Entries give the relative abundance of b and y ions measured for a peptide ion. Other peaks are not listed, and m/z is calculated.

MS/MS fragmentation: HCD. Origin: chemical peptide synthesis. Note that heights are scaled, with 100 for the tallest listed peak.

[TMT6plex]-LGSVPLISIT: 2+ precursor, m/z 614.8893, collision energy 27
120.066,1(y1) 233.150,10(y2) 320.182,5(y3)
433.266,5(y4) 487.308,3(b3) 546.350,4(y5)
586.376,100(b4) 643.403,5(y6) 683.429,1(b5)
796.513,89(b6) 909.597,47(b7) 996.629,47(b8)

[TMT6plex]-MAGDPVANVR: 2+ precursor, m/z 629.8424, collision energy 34
175.119,9(y1) 274.187,2(y2) 361.211,10(b1)
388.230,1(y3) 432.248,5(b2) 459.267,1(y4)
489.269,2(b3) 604.296,84(b4) 655.389,100(y6)
701.349,4(b5) 800.417,6(b6) 827.437,3(y8)
871.455,4(b7) 898.474,8(y9) 985.497,6(b8)
1084.566,2(b9)

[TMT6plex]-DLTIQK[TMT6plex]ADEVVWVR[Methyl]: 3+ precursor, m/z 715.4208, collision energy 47
189.135,97(y1) 288.203,7(y2) 345.197,100(b1)
458.281,36(b2) 474.282,7(y3) 559.329,51(b3)
573.351,5(y4) 579.368,7(b6 2+) 614.887,4(b7 2+)
672.419,67(y5) 672.896,30(y9 2+) 736.925,32(y10 2+)
786.456,6(b10 2+) 800.472,13(b5) 801.462,24(y6)
835.990,1(b11 2+) 916.489,4(y7) 987.526,7(y8)
1343.793,1(b8)

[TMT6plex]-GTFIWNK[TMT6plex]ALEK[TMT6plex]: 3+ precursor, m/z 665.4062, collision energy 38
287.192,34(b1) 376.276,100(y1) 388.239,49(b2)
505.318,61(y2) 523.852,29(y5 2+) 535.308,83(b3)
580.874,37(y6 2+) 618.402,56(y3) 648.392,95(b4)
653.390,63(b7 2+) 673.913,61(y7 2+) 688.908,51(b8 2+)
689.440,95(y4) 730.456,22(y8 2+) 745.450,32(b9 2+)
803.990,17(y9 2+) 809.971,27(b10 2+) 834.471,22(b5)
854.514,12(y10 2+) 948.514,17(b6) 1046.697,7(y5)
1160.740,10(y6) 1305.772,5(b7) 1346.820,7(y7)

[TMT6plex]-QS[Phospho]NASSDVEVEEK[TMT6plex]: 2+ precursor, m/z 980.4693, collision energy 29
358.229,88(b1) 376.276,100(y1) 505.318,72(y2)
525.227,19(b2) 634.361,57(y3) 639.270,11(b3)
710.307,33(b4) 733.429,48(y4) 797.339,2(b5)
862.472,30(y5) 884.371,6(b6) 961.540,80(y6)
999.398,34(b7) 1076.567,14(y7) 1098.467,10(b8)
1163.599,21(y8) 1227.509,8(b9) 1250.631,25(y9)
1321.668,15(y10) 1326.578,8(b10) 1435.711,22(y11)
1455.620,5(b11) 1584.663,5(b12) 1602.710,6(y12)

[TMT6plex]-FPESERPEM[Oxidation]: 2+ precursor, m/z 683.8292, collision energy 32
166.053,7(y1) 295.096,2(y2) 377.239,100(b1)
392.149,21(y3) 488.258,52(b6 2+) 495.713,2(y8 2+)
536.785,4(b7 2+) 548.250,6(y4) 601.306,46(b8 2+)
603.334,28(b3) 677.292,2(y5) 690.366,12(b4)
764.324,11(y6) 819.409,27(b5) 893.367,4(y7)
975.510,4(b6) 990.420,84(y8)

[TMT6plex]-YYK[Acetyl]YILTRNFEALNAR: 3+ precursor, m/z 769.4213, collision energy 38
175.119,100(y1) 246.156,27(y2) 360.199,12(y3)
363.705,32(b3 2+) 393.234,47(b1) 445.237,9(b4 2+)
473.283,14(y4) 501.779,4(b5 2+) 544.320,71(y5)
545.791,6(y9 2+) 556.297,24(b2) 558.321,5(b6 2+)
596.315,7(y10 2+) 608.844,4(b7 2+) 652.857,6(y11 2+)
673.363,24(y6) 686.895,13(b8 2+) 709.399,9(y12 2+)
726.402,78(b3) 743.916,8(b9 2+) 790.931,11(y13 2+)
817.451,11(b10 2+) 820.431,28(y7) 875.984,11(y14 2+)
881.972,47(b11 2+) 889.466,80(b4) 917.490,54(b12 2+)
934.474,38(y8) 957.515,21(y15 2+) 974.033,12(b13 2+)
1002.550,35(b5) 1031.054,17(b14 2+) 1066.573,14(b15 2+)
1115.634,11(b6)

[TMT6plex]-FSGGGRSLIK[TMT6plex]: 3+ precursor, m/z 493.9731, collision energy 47
376.276,100(y1) 377.239,17(b1) 396.222,13(b6 2+)
439.738,5(b7 2+) 464.271,14(b2) 489.360,51(y2)
496.280,4(b8 2+) 508.824,3(y8 2+) 521.292,13(b3)
552.340,9(y9 2+) 578.314,17(b4) 602.444,12(y3)
635.335,14(b5) 689.476,15(y4) 791.436,2(b6)

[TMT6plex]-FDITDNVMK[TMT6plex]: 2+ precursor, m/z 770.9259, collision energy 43
376.276,35(y1) 377.239,16(b1) 492.266,100(b2)
507.316,26(y2) 605.350,13(b3) 606.385,8(y3)
706.397,6(b4) 720.428,16(y4) 821.424,32(b5)
835.455,5(y5) 935.467,20(b6) 1034.536,6(b7)
1049.586,3(y7) 1164.613,2(y8) 1165.576,2(b8)

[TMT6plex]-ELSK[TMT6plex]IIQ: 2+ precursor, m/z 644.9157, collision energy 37
147.076,9(y1) 260.160,3(y2) 359.213,32(b1)
458.797,59(b4 2+) 465.813,3(y6 2+) 472.297,14(b2)
515.339,100(b5 2+) 559.329,10(b3) 571.881,91(b6 2+)
730.502,6(y4) 817.534,11(y5) 916.587,11(b4)
930.619,15(y6) 1029.671,4(b5)